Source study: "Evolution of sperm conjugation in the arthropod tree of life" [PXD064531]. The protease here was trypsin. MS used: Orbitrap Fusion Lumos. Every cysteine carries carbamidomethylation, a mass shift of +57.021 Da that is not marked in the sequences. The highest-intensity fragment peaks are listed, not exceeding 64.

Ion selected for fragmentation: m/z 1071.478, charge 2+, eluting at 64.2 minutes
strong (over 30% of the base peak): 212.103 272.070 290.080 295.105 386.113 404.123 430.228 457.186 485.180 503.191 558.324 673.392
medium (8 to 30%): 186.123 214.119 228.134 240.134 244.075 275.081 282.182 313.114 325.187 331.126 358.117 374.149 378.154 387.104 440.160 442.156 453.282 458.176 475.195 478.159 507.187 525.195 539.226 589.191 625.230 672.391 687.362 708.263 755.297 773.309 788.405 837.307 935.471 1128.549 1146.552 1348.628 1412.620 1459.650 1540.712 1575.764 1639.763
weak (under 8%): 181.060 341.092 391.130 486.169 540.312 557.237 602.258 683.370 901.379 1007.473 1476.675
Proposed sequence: ECNVVQSDQM(+15.99)FTEKPNIS - confident, 99%
Calculated mass: 2140.9405 Da
Share of listed intensity explained: 63%
Backbone bonds with an ion: 10 of 17
Measured neutral mass: 2140.941 Da
Annotated peaks: 186.123 NV-28 internal, 212.103 PN internal, 214.119 NV internal, 228.134 VQ internal, 272.070 b2-18, 275.081 CN internal, 290.080 b2, 313.114 QSD-18 internal, 325.187 PNI internal, 331.126 QSD internal, 374.149 CNV internal, 386.113 b3-18, 391.130 DQM(+15.99) internal, 404.123 b3, 430.228 y4, 453.282 KPNI internal, 475.195 a4, 478.159 SDQM(+15.99) internal, 485.180 b4-18, 486.169 b4-17, 503.191 b4, 540.312 y5-18, 558.324 y5, 602.258 b5, 687.362 y6, 788.405 y7, 935.471 y8, 1348.628 y12-64, 1412.620 y12, 1575.764 y14-64, 1639.763 y14